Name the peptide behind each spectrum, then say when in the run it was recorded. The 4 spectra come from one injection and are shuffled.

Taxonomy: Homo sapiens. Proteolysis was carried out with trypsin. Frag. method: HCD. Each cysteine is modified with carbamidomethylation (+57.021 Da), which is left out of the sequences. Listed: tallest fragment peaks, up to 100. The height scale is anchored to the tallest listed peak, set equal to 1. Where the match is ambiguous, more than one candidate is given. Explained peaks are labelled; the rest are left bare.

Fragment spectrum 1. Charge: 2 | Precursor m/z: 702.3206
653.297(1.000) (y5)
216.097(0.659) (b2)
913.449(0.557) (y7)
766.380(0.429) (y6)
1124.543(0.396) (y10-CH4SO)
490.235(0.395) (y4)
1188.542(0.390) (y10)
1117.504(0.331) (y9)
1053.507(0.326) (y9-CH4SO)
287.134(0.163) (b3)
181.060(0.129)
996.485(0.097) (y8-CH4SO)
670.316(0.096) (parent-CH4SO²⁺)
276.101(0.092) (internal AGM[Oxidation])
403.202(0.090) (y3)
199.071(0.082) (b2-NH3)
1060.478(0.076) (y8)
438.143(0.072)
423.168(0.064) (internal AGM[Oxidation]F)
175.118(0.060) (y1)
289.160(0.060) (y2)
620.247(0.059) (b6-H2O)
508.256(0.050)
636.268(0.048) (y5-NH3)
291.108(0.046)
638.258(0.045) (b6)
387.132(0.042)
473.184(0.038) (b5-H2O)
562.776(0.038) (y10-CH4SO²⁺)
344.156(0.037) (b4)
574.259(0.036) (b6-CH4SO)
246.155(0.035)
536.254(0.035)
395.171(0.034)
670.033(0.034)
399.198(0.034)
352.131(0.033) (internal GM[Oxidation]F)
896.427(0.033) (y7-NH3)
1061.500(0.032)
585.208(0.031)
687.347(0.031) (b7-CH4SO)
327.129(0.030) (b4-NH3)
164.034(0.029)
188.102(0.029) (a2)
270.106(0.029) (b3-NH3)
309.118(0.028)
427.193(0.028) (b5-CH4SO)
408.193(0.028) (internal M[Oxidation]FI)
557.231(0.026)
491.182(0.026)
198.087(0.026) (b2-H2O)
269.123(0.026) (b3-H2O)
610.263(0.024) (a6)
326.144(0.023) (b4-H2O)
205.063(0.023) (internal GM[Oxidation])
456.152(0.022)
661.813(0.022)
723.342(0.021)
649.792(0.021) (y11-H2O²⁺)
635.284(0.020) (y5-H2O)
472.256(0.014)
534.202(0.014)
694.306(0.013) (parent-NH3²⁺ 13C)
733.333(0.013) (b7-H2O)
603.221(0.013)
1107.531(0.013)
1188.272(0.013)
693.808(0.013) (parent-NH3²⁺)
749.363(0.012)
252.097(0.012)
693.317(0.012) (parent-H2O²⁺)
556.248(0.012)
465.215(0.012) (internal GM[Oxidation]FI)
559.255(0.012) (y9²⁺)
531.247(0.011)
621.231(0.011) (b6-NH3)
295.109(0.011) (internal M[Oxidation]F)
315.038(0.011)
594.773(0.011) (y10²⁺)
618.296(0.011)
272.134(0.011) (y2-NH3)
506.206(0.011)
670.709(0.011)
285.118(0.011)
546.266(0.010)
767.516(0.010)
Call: SQAGM[Oxidation]FIYSNNR
How sure: 0.99
RT (min): 33.8

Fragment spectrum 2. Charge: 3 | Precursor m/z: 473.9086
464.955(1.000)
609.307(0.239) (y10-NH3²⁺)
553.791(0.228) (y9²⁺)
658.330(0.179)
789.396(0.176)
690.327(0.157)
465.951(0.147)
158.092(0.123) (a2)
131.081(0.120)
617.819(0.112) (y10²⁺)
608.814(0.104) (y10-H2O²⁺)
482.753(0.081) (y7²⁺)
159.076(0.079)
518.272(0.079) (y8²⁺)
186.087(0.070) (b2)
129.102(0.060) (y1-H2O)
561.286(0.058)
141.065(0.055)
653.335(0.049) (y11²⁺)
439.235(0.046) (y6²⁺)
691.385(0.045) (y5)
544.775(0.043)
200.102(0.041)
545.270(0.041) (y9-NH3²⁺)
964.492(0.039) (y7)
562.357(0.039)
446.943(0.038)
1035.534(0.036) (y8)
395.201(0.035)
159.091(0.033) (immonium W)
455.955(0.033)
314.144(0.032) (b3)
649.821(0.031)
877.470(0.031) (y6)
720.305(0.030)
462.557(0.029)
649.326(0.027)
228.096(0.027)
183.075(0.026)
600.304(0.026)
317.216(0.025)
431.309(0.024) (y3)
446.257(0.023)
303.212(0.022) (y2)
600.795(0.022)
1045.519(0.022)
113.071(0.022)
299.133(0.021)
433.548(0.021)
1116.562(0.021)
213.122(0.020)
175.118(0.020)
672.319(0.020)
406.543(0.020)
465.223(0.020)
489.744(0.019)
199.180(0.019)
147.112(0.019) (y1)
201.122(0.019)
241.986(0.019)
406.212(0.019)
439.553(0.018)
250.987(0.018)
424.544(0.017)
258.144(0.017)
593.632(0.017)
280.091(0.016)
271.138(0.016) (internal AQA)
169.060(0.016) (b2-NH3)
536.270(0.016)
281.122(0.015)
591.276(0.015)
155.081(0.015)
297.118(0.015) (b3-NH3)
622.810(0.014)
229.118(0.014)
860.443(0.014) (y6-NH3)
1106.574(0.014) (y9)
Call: NAQAASWEMKRK
How sure: 0.99
RT (min): 27.9

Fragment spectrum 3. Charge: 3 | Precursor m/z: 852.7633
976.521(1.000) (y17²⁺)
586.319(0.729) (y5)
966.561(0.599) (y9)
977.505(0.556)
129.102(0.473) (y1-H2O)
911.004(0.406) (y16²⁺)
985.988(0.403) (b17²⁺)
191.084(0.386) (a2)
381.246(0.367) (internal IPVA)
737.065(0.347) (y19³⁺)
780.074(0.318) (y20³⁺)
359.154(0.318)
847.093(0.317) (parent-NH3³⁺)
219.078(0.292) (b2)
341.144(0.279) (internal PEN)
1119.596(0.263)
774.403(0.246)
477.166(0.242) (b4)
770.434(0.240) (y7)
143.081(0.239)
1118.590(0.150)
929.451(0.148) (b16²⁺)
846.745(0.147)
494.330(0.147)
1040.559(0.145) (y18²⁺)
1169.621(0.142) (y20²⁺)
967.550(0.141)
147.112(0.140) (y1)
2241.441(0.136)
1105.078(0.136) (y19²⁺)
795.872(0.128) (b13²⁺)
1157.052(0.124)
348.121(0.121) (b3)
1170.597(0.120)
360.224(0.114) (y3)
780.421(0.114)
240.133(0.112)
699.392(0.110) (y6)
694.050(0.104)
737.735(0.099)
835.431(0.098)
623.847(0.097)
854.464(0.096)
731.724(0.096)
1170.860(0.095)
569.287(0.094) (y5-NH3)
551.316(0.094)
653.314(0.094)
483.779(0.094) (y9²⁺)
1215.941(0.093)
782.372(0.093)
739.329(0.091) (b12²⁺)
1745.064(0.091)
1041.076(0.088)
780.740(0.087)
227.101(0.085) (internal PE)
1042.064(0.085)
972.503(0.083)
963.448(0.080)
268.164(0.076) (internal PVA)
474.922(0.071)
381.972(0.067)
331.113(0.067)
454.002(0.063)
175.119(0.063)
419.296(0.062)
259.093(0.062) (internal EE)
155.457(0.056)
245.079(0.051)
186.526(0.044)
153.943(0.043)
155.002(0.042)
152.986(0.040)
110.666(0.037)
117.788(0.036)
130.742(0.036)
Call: SMEEKMNSQQQRIPVALPENVK
How sure: 0.99
RT (min): 39.3

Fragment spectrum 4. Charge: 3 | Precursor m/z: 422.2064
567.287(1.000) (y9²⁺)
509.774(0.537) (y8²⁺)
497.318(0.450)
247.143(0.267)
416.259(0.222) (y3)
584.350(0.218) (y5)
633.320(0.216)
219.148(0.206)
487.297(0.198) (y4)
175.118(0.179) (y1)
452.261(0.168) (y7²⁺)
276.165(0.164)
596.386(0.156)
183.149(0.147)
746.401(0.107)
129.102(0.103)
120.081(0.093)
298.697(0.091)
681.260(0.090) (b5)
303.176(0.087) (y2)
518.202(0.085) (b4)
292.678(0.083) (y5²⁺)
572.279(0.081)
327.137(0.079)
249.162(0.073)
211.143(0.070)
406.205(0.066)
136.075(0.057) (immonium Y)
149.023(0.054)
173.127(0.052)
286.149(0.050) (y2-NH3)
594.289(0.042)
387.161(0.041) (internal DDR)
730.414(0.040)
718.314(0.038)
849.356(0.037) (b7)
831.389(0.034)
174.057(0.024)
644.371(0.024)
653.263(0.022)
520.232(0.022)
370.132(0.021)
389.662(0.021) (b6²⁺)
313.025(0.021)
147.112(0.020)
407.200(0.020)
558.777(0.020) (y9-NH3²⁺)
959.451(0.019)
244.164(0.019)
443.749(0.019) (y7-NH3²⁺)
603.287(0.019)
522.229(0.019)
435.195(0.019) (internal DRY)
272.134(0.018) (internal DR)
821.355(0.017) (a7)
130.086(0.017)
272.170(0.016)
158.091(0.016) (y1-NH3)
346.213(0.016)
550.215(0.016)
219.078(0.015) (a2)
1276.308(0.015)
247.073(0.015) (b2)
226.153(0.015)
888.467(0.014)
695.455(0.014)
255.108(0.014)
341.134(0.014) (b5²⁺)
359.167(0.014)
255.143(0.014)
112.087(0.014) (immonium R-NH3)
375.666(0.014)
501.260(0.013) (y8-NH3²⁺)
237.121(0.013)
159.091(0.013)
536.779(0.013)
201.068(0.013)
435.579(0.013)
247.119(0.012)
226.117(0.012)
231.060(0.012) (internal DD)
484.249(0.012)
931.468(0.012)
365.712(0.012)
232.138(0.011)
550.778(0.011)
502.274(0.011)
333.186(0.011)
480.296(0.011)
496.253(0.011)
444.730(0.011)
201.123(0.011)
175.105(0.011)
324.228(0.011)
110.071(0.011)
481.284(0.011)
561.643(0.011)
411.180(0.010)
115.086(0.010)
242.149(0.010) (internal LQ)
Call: MDDRYPALQR
How sure: 0.99
RT (min): 32.0